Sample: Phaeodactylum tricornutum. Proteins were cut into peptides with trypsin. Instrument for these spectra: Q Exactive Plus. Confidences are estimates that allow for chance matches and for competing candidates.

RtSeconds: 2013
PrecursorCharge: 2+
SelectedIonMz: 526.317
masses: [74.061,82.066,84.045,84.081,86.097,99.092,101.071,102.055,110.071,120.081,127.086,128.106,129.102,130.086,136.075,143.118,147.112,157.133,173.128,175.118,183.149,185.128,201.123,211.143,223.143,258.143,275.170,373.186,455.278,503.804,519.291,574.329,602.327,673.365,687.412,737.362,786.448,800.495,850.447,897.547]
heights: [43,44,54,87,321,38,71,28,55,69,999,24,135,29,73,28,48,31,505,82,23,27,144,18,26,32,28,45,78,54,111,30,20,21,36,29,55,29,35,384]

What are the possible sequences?
#1 [Carbamidomethyl]-PPILTQVAR, highly likely

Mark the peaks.
127.086 (a(1)); 897.547 (y(8)); 86.097 (imm L/I); 175.118 (y(1)); 101.071 (imm Q); 84.045 (imm Q-NH3); 74.061 (imm T); 687.412 (y(6)); 574.329 (y(5)); 800.495 (y(7)); 183.149 (internal PI-CO); 211.143 (internal PI)

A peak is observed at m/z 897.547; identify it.
What appears at m/z 897.547 is y(8), namely the last 8 residues (PILTQVAR), charge 1+.

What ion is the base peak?
The ion observed at m/z 127.086 is a(1). It represents the first residue (P), charge 1+, minus CO.

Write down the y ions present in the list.
y1, y5, y6, y7 and y8.